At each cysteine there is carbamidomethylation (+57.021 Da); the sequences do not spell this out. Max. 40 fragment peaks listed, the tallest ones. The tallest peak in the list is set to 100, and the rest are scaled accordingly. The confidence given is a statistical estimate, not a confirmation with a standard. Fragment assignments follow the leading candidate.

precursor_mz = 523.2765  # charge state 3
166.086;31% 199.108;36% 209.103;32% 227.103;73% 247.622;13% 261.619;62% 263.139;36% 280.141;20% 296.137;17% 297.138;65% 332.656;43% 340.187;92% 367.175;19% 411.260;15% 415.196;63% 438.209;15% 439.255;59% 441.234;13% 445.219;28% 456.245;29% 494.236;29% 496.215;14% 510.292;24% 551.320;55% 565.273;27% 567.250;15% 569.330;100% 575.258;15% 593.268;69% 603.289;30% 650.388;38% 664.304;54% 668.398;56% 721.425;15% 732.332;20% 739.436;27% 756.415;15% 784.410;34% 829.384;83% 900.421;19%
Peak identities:
166.086 y1
445.219 y4
603.289 y6
732.332 y7
829.384 y8
415.196 y8^2
900.421 y9
456.245 b4
569.330 b5
668.398 b6
739.436 b7
551.320 b5-18
650.388 b6-18
721.425 b7-18
784.410 precursor^2
280.141 internal AHA
296.137 internal SAH
340.187 internal PEI
367.175 internal SAHA
439.255 internal PEIV
441.234 internal TPEI
510.292 internal PEIVA
593.268 internal PESAHA
Potential peptides:
- KTPEIVAPESAHAAF (almost certain, 99%)
Mods: none; Intensity explained: 63%; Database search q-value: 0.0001; Taxon: Mus musculus

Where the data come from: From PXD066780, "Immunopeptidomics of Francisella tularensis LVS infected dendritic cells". Take into account that no protease digestion was applied to these peptides. Analysis was carried out on Q Exactive.